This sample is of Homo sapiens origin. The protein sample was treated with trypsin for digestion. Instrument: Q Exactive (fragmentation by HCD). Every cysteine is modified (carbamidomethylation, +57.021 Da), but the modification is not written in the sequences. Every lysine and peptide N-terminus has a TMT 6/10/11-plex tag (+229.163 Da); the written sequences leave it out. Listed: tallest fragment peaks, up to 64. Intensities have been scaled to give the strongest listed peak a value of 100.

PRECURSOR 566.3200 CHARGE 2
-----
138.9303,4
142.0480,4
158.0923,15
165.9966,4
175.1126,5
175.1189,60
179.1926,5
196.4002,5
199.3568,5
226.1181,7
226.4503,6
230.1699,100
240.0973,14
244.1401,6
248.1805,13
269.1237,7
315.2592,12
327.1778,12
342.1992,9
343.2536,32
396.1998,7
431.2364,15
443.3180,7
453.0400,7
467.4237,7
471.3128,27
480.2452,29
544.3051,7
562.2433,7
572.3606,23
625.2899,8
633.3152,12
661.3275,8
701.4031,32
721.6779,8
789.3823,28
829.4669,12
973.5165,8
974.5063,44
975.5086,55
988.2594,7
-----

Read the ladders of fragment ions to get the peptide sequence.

Precursor record: m/z 566.3200 | charge 2+ | neutral mass 1130.625 Da.

Reading the y ions from the C-terminus, with water plus a proton (19.018) as the start:
y1 175.1189: +156.1011 = R
y3 431.2364: +256.1175 = a gap consistent with Q + Q
y5 661.3275: +230.0911 = tentatively E + T, or M + V, order unknown
y6 789.3823: +128.0548 = Q
Last y -> MH+ (whole peptide): 342.25 = L/I with the terminal +229.16

b series (read from the N-terminus; start 1.007, a proton):
b1 343.2536: +342.2463 = L/I with the terminal +229.16
b2 471.3128: +128.0592 = Q
b3 572.3606: +101.0478 = T
b4 701.4031: +129.0425 = E
b5 829.4669: +128.0638 = Q
Gap from the last b ion to MH+ - H2O: 284.16 = tentatively Q + R, order unknown

Given the precursor mass, the b ion at 829.4669 and the y ion at 175.1189 break bonds that are 128.05 apart: Q

So the match is IQTEQQR, and its mass works out to 1130.625 Da. The steps do not tell L from I, so the letters chosen there are not shown by the ladders.

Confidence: 99%
Fragment annotation:
  175.12 y1
  431.24 y3
  661.33 y5
  789.38 y6
  343.25 b1
  471.31 b2
  572.36 b3
  701.40 b4
  829.47 b5
  158.09 y1-NH3
  315.26 a1
  443.32 a2
  230.17 intact tag